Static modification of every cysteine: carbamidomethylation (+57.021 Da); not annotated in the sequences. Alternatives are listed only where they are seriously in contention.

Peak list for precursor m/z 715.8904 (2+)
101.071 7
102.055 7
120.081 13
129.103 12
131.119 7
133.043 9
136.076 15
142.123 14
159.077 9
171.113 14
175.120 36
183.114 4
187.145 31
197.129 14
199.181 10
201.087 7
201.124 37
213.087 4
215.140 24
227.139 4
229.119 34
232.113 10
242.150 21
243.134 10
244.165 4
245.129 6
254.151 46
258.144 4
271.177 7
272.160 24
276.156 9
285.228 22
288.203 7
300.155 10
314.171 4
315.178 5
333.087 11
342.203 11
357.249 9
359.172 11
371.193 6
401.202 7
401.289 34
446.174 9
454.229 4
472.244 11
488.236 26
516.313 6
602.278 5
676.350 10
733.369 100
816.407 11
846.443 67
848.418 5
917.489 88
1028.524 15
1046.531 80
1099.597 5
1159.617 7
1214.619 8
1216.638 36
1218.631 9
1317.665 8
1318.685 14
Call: ITGLEALGCDILR
Chance of being right: 99%
Could also be: n/a
Modifications: only the fixed ones
Precursor error: +4.4 ppm
Intensity explained: 76%
Bonds covered: 11 of 12
Protein match: 4-hydroxy-3-methylbut-2-en-1-yl diphosphate synthase (flavodoxin) (ispG, A0A0B7GXU9)
Protein positions: 51-63
Precursor neutral mass: 1429.766 Da
Peaks accounted for: 733.369 [y(6)]; 917.489 [y(8)]; 1046.531 [y(9)]; 846.443 [y(7)]; 254.151 [b(3)-H2O]; 201.124 [DI-CO internal]; 1216.638 [y(11)]; 175.120 [y(1)]; 229.119 [DI internal]; 401.289 [y(3)]; 187.145 [a(2)]; 215.140 [b(2)]; 272.160 [b(3)]; 242.150 [ALG internal]; 1028.524 [y(9)-H2O]; 197.129 [b(2)-H2O]; 171.113 [GL internal]; 342.203 [DIL internal]; 333.087 [GCD internal]; 243.134 [LE internal]; 300.155 [GLE internal]; 676.350 [y(5)]; 159.077 [TG internal]; 446.174 [LGCD internal]; 133.043 [imm. C(cam)]; 1159.617 [y(10)]; 401.202 [TGLE internal]; 102.055 [imm. E]; 201.087 [EA internal]; 271.177 [y(2)-NH3]; 288.203 [y(2)]; 516.313 [y(4)]; 371.193 [GLEA internal]; 314.171 [LEA internal]; 244.165 [a(3)]

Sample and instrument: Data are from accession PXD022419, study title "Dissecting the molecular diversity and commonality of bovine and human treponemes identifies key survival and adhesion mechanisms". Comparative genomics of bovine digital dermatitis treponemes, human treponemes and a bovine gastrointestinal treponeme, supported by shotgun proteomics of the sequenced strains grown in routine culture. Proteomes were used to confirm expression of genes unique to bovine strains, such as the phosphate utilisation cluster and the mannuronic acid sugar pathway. Conditions of this sample: material: cell pellet. Enzyme used for proteolysis: trypsin. MS instrument: Q Exactive.